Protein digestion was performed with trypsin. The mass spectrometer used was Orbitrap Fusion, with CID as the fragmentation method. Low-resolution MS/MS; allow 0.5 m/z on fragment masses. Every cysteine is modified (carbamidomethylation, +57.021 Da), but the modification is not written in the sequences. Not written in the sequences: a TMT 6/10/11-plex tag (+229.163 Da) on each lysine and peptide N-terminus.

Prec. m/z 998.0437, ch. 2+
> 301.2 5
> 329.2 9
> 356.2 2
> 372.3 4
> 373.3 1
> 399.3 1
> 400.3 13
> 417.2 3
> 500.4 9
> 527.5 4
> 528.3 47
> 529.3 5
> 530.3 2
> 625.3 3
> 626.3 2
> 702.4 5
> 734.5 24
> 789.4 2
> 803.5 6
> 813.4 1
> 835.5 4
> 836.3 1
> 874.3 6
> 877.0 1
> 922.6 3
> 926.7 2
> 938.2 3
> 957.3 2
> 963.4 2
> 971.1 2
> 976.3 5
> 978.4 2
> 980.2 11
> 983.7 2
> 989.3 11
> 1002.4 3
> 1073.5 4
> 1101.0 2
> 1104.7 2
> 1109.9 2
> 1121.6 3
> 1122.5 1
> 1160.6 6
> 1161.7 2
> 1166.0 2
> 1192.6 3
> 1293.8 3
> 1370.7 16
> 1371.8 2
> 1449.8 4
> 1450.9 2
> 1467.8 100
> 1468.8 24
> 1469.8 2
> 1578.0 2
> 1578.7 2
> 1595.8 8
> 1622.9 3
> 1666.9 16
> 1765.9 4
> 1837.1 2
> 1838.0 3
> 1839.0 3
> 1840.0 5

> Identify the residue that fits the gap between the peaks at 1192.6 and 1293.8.
With a residue mass of 101.0, threonine (T) matches the gap of 101.2.

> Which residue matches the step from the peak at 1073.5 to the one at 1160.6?
Between the peaks lies a gap of 87.1, matching serine (S), for which the residue mass is 87.0.

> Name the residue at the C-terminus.
Arginine [R].

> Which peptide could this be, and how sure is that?
VAQPPLSAQATGSGQPTR 0.99

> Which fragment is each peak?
[(301.2, "a1+"), (329.2, "b1+"), (356.2, "y3-NH3+"), (372.3, "a2+"), (373.3, "y3+"), (400.3, "b2+"), (500.4, "a3+"), (528.3, "b3+"), (529.3, "b3+ isotope"), (625.3, "b4+"), (702.4, "y7+"), (734.5, "y15++"), (789.4, "y16-H2O++"), (803.5, "y8+"), (835.5, "b6+"), (836.3, "b6+ isotope"), (874.3, "y9+"), (922.6, "b7+"), (989.3, "precursor-H2O++"), (1002.4, "y10+"), (1073.5, "y11+"), (1104.7, "b9-NH3+"), (1121.6, "b9+"), (1122.5, "b9+ isotope"), (1160.6, "y12+"), (1161.7, "y12+ isotope"), (1192.6, "b10+"), (1293.8, "b11+"), (1370.7, "y14+"), (1371.8, "y14+ isotope"), (1449.8, "y15-H2O+"), (1450.9, "y15-H2O+ isotope"), (1467.8, "y15+"), (1468.8, "y15+ isotope"), (1595.8, "y16+"), (1622.9, "b15+"), (1666.9, "y17+")]

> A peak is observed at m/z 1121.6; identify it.
The peak at m/z 1121.6 belongs to b9+, i.e. the first 9 residues (VAQPPLSAQ), charge 1+.

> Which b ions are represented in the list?
b1, b2, b3, b4, b6, b7, b9, b10, b11 and b15.

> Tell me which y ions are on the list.
y3, y7, y8, y9, y10, y11, y12, y14, y15, y16 and y17.